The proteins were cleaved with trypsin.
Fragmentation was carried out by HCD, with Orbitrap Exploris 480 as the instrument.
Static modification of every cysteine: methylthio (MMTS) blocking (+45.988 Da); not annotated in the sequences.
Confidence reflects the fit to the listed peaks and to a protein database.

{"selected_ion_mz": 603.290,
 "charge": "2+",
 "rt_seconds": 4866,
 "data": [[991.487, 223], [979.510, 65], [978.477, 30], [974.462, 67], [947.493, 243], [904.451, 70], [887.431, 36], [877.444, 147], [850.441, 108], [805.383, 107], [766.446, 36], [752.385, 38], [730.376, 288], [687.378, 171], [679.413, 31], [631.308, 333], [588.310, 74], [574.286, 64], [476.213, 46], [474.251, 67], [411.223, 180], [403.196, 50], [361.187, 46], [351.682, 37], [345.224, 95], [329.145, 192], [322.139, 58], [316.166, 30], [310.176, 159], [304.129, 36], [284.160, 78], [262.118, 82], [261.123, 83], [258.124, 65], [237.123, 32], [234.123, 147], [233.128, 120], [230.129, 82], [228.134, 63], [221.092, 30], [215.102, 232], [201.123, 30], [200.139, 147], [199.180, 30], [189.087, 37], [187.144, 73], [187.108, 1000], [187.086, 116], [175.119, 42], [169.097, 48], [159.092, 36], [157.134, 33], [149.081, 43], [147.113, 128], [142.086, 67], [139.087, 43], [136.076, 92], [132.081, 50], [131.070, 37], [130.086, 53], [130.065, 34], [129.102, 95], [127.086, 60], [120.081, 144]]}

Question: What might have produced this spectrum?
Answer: DVNFVGYTYK - 0.90

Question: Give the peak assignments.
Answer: [(120.08, "immonium F"), (129.10, "y(1)-18"), (130.09, "y(1)-17"), (136.08, "immonium Y"), (147.11, "y(1)"), (187.11, "a(2)"), (215.10, "b(2)"), (221.09, "int GY"), (234.12, "int NF-28"), (262.12, "int NF"), (304.13, "int GYT-18"), (310.18, "y(2)"), (322.14, "int GYT"), (329.15, "b(3)"), (361.19, "int VNF"), (411.22, "y(3)"), (476.21, "b(4)"), (574.29, "y(4)"), (631.31, "y(5)"), (730.38, "y(6)"), (877.44, "y(7)"), (974.46, "y(8)-17"), (991.49, "y(8)")]